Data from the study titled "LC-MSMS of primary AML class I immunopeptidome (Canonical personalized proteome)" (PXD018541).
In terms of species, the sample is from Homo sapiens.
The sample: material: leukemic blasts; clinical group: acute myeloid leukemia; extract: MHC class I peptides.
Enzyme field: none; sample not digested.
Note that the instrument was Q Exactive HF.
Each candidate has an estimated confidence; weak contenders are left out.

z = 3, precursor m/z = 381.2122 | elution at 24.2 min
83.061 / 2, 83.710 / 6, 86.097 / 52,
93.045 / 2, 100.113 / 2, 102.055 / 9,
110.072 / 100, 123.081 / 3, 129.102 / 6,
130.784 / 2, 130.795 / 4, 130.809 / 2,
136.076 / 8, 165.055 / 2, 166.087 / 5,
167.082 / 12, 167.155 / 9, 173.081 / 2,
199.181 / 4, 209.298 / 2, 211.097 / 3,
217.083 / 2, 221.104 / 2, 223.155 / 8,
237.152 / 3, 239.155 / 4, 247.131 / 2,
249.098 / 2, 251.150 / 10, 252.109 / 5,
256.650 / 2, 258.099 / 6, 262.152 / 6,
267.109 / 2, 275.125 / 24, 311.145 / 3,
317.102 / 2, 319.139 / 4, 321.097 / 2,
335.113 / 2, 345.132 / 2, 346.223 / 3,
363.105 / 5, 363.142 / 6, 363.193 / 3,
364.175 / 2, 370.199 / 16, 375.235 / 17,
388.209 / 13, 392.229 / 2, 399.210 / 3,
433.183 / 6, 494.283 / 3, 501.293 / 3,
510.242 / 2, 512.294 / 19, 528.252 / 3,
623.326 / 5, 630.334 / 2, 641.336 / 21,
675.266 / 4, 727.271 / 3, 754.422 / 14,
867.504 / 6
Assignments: 110.07 = H immonium, 86.10 = L/I immonium, 275.13 = b2, 641.34 = y5, 512.29 = y4, 375.24 = y3, 370.20 = b3-H2O, 754.42 = y6, 388.21 = b3, 251.15 = b4^2, 102.06 = E immonium, 867.50 = y7, 623.33 = y5-H2O, 501.29 = b4, 494.28 = y4-H2O, 630.33 = b5, 247.13 = a2, 510.24 = int EHSR, 267.11 = int EH, 256.65 = y4^2, 249.10 = int EH-H2O
Matches:
#1 HHLIEHSRL - 99%
Elemental formula: C50H80N18O13
Explained intensity: 66%
Cleavages seen: 5 of 8
Protein match: Zinc finger E-box-binding homeobox 2 (ZEB2, O60315)
Residues: 1040-1048
Species: Homo sapiens